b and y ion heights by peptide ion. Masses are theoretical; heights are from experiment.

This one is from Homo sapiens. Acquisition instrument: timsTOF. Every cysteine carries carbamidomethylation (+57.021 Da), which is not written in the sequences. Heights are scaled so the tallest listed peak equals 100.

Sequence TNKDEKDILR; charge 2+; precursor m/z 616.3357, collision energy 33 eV
(216.10,100) [b2],
(288.20,42) [y2],
(401.29,52) [y3],
(459.22,33) [b4],
(516.31,30) [y4],
(588.26,27) [b5],
(644.41,35) [y5],
(716.36,19) [b6],
(773.45,76) [y6],
(831.38,35) [b7],
(888.48,96) [y7],
(944.47,29) [b8],
(1016.57,30) [y8],
(1057.55,29) [b9]

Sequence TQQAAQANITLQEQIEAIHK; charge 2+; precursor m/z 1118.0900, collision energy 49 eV
(358.17,95) [b3],
(397.26,86) [y3],
(429.21,22) [b4],
(597.34,100) [y5],
(628.30,37) [b6],
(710.42,43) [y6],
(813.38,36) [b8],
(926.47,77) [b9],
(967.52,27) [y8],
(1027.52,52) [b10],
(1095.58,34) [y9],
(1140.60,45) [b11],
(1208.66,65) [y10],
(1309.71,54) [y11],
(1536.84,49) [y13],
(1607.88,52) [y14]

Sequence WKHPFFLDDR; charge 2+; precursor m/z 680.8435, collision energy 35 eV
(405.17,63) [y3],
(452.24,89) [b3],
(812.39,86) [y6],
(843.43,100) [b6],
(909.45,56) [y7],
(1046.51,62) [y8]

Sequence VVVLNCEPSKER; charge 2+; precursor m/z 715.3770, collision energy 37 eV
(199.14,72) [b2],
(298.21,43) [b3],
(411.30,32) [b4],
(616.34,100) [y5],
(685.37,77) [b6],
(745.38,74) [y6],
(814.41,29) [b7],
(905.41,57) [y7],
(1019.46,43) [y8],
(1132.54,52) [y9],
(1231.61,27) [y10]

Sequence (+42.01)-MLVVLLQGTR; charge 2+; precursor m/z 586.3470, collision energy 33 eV
(287.14,100) [b2],
(333.19,37) [y3],
(386.21,77) [b3],
(461.25,36) [y4],
(485.28,31) [b4],
(574.33,62) [y5],
(598.36,33) [b5],
(687.41,100) [y6],
(711.45,27) [b6],
(786.48,56) [y7],
(885.55,38) [y8],
(998.64,29) [y9]

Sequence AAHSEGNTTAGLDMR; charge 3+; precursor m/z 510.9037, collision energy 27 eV
(280.14,16) [b3],
(296.15,8) [y5++],
(306.16,31) [y2],
(331.67,7) [y6++],
(334.14,13) [b7++],
(367.17,18) [b4],
(382.19,9) [y7++],
(384.67,7) [b8++],
(421.19,32) [y3],
(435.19,7) [b9++],
(470.71,6) [b10++],
(496.22,12) [b5],
(499.22,4) [b11++],
(534.27,23) [y4],
(553.24,10) [b6],
(555.76,8) [b12++],
(591.29,82) [y5],
(613.28,8) [b13++],
(662.33,100) [y6],
(667.28,34) [b7],
(763.38,27) [y7],
(768.33,20) [b8],
(864.42,5) [y8],
(869.37,9) [b9],
(940.41,5) [b10],
(997.43,5) [b11]

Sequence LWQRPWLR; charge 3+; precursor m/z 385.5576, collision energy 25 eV
(300.17,52) [b2],
(428.25,100) [y6++],
(474.28,72) [y3],
(521.29,70) [y7++],
(571.34,26) [y4],
(681.38,20) [b5],
(867.46,30) [b6]